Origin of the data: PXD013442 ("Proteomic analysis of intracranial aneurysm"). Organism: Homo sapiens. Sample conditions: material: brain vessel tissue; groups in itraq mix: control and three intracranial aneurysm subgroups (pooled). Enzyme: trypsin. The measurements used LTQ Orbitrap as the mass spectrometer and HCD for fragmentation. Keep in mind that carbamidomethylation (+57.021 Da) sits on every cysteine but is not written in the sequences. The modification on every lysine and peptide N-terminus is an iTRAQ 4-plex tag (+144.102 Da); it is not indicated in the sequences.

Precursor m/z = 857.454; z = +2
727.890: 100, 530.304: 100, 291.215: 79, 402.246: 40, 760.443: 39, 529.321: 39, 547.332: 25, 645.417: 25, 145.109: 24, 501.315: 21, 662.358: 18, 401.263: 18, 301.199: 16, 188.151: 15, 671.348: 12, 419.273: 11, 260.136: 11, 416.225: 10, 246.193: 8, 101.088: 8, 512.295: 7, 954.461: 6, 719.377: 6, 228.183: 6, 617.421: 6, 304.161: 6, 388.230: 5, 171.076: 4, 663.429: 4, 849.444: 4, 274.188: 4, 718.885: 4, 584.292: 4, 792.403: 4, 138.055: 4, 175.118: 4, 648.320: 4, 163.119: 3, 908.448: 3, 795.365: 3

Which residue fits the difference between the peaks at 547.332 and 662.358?
It works out to 115.026, which fits aspartate (D) (residue mass 115.027).

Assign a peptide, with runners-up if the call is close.
DLKDYEDQQK (99%)

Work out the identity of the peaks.
145.109 tag ion, 260.136 b1, 274.188 y1-NH3, 291.215 y1, 388.230 internal KD, 401.263 y2-H2O, 402.246 y2-NH3, 419.273 y2, 501.315 internal LKD, 529.321 y3-H2O, 530.304 y3-NH3, 547.332 y3, 584.292 b7++, 617.421 a3, 645.417 b3, 648.320 b8++, 662.358 y4, 671.348 y8++, 718.885 y9-H2O++, 719.377 y9-NH3++, 727.890 y9++, 760.443 b4, 954.461 y6

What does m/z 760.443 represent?
m/z 760.443 is labelled b4, which refers to the first 4 residues (DLKD), charge 1+.

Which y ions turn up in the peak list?
y1, y2, y3, y4, y6, y8 and y9.

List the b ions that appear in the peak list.
b1, b3, b4, b7 and b8.